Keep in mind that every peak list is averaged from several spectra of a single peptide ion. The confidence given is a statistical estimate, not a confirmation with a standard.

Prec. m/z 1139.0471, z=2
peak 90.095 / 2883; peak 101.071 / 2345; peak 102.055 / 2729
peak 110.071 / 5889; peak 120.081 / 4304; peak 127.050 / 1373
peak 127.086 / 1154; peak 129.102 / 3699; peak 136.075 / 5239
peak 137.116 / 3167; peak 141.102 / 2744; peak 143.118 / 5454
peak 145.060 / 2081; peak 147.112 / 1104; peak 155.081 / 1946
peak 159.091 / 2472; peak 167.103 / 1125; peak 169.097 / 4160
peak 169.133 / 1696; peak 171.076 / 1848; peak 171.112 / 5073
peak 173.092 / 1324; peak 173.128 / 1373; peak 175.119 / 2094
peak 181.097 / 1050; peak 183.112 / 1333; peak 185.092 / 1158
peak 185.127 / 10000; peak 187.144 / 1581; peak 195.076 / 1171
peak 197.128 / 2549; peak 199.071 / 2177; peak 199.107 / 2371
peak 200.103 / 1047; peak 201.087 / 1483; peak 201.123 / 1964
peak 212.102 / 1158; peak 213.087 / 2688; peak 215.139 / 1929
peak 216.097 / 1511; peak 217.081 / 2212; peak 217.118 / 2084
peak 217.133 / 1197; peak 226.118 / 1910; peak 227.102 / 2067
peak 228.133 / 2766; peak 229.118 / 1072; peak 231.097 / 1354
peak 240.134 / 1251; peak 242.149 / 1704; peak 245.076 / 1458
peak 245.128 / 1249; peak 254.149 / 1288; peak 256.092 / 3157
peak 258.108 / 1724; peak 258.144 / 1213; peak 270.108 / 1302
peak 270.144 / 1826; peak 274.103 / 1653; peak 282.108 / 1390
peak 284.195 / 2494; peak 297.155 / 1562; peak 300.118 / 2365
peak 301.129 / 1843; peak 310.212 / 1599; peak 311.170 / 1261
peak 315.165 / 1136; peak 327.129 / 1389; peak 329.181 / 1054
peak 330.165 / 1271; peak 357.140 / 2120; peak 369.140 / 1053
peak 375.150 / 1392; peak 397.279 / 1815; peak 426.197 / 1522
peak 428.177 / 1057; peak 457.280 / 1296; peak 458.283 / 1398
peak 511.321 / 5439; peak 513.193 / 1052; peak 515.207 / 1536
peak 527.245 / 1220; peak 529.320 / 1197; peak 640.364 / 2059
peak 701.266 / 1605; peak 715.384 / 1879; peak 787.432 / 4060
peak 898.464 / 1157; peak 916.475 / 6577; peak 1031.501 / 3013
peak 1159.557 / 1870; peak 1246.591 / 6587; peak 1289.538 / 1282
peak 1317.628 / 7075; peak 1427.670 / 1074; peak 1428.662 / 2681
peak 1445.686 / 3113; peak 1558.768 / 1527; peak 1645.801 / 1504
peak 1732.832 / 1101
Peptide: AVGSETSSLQASQDEFENLVR[Label:13C(6)15N(4)] (high)
Mods: a heavy SILAC label on R21; Formula: C88[13C]6H151N23[15N]4O38; Calculated monoisotopic mass: 2276.0796 Da; Backbone bonds with an ion: 18 of 20; Source protein: Murein DD-endopeptidase MepS/Murein LD-carboxypeptidase (mepS, P0AFV4); Protein positions: 42-62; Protein's organism: Escherichia coli
Annotation: imm Q = 101.071 | imm E = 102.055 | imm F = 120.081 | a2 = 143.118 | b2 = 171.112 | y1 = 185.127 | b3 = 228.133 | int. GSE-H2O = 256.092 | int. GSE = 274.103 | y2 = 284.195 | b4-H2O = 297.155 | int. SLQ-H2O = 311.170 | b4 = 315.165 | int. SLQ = 329.181 | int. GSET = 375.150 | y3 = 397.279 | b5-H2O = 426.197 | y4 = 511.321 | b6-H2O = 527.245 | y5 = 640.364 | y6 = 787.432 | y7-H2O = 898.464 | y7 = 916.475 | b11 = 1031.501 | y9 = 1159.557 | b13 = 1246.591 | y11 = 1317.628 | y12-H2O = 1427.670 | y12-NH3 = 1428.662 | y12 = 1445.686 | y13 = 1558.768 | y14 = 1645.801 | y15 = 1732.832

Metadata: organism=Escherichia coli. Tandem mass spectra were obtained by HCD.